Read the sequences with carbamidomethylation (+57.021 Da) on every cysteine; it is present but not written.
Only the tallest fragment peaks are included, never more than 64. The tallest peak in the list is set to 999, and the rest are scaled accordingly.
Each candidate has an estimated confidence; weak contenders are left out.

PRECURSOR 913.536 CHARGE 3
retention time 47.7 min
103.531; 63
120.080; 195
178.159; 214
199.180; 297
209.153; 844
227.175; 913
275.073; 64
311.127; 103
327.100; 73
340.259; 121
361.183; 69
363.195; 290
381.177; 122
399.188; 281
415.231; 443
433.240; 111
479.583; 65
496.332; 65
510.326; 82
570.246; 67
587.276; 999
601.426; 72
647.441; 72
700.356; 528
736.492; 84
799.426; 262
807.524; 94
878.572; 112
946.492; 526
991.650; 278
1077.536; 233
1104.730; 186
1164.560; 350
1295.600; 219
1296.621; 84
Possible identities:
* LLIPSIVLIIAALLMSMFVIPEGER (fairly high)
PTMs: none; Formula: C129H220N28O32S2; Calculated monoisotopic mass: 2737.5890 Da; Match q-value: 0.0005; From protein: Protein HflC (hflC, Q9KV08); Protein positions: 4-28; Neutral mass: 2737.586 Da
Peaks accounted for: 361.18 -> y3; 587.28 -> y5; 700.36 -> y6; 799.43 -> y7; 946.49 -> y8; 1077.54 -> y9; 1164.56 -> y10; 1295.60 -> y11; 227.18 -> b2; 340.26 -> b3; 736.49 -> b7; 570.25 -> y5-NH3; 199.18 -> a2; 510.33 -> int. PSIVL; 120.08 -> imm F

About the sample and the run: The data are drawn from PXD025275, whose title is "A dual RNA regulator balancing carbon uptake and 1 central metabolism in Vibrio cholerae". Species: Vibrio cholerae O1 biovar El Tor str. N16961. Conditions of this sample: material: cell lysate immunoprecipitate; genotype: wild type with SPA-tagged vcdP over-expression plasmid; treatment: anti-FLAG pull-down; medium: LB; time: mid-log phase. Enzyme: trypsin. Acquired on Q Exactive Plus with HCD.